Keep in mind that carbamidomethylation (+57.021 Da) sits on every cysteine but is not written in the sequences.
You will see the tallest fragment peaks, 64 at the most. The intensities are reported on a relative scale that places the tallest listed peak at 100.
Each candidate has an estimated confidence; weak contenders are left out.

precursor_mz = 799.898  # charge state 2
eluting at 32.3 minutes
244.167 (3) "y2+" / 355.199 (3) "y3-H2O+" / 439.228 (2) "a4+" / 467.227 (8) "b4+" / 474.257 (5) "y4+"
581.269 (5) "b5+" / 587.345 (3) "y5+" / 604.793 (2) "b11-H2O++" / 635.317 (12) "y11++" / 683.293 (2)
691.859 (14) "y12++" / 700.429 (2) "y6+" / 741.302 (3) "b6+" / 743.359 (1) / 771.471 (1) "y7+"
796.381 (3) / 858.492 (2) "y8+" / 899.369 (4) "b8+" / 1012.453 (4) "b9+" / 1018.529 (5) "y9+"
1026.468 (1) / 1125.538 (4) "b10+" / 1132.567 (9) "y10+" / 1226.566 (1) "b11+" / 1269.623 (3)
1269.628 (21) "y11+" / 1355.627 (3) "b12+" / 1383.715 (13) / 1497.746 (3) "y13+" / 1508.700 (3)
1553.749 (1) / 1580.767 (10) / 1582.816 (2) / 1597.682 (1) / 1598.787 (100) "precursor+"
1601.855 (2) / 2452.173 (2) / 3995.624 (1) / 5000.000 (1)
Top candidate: TDIHNCSALITEPK 0.99
Modifications: only the fixed ones
Chemical formula: C67H111N19O24S
Theoretical neutral mass: 1597.7770 Da
Matched intensity: 83%
Cleavages seen: 12 of 13
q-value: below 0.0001
Order taken from the database: P13-K14

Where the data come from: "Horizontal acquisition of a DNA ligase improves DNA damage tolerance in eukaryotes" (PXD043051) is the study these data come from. The sample was obtained from Adineta vaga. Conditions of this sample: material: whole animal soluble protein extract. The protease used was trypsin. MS/MS acquired on timsTOF Pro.